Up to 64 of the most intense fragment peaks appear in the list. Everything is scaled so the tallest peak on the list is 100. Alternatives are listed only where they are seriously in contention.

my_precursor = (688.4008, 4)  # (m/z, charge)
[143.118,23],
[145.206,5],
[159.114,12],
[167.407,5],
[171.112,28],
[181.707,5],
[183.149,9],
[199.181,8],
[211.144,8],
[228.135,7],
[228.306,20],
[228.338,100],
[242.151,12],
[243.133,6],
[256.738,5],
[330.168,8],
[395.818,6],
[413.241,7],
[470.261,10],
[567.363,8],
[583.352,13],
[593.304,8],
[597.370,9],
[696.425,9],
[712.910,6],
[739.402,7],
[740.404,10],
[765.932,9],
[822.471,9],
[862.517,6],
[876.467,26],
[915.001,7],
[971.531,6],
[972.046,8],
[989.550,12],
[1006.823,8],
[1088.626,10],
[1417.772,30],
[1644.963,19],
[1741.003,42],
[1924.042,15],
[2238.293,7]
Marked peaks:
159.11 → y3^2 +AVK
567.36 → y5 +IH
228.14 → y6^3 +D
739.40 → y7 +G
876.47 → y8 +H
989.55 → y9 +L
1088.63 → y10 +V
1417.77 → y13 +SEL
765.93 → y14^2 +I
822.47 → y15^2 +L
1741.00 → y16 +P
971.53 → y18^2 +NS
171.11 → b2 +VA
242.15 → b3 +A
470.26 → b5 +VE
583.35 → b6 +I
696.43 → b7 +L
1924.04 → y18-H2O
1644.96 → b16-H2O
143.12 → a2
183.15 → internal-PL-CO
211.14 → internal-PL
243.13 → internal-EI
330.17 → internal-ISE
413.24 → internal-AVEI
Peptide: VAAVEILLNSPLISELVLHGDIHAVK (99%)
Mods: none
Calculated monoisotopic mass: 2749.5742 Da
Explained intensity: 61%
Backbone bonds with an ion: 17 of 25
Protein match: Twitching mobility protein (pilT_1, A0AAX2J4D0)
Position in protein: 291-316

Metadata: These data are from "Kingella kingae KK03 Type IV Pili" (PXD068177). Sample source (organism): Kingella kingae PYKK081. Proteomic identification of proteins in purified type IV pili from wild-type Kingella kingae strain KK03, used to find the minor pilins that make up the pilus. A single pilus preparation was analysed; the rest of the study used genetics, adherence, motility and transformation assays. Experimental condition: strain: KK03; genotype: wild type; material: purified type IV pili; medium: chocolate agar. Enzyme used for proteolysis: trypsin. For these measurements the instrument was Orbitrap Exploris 480.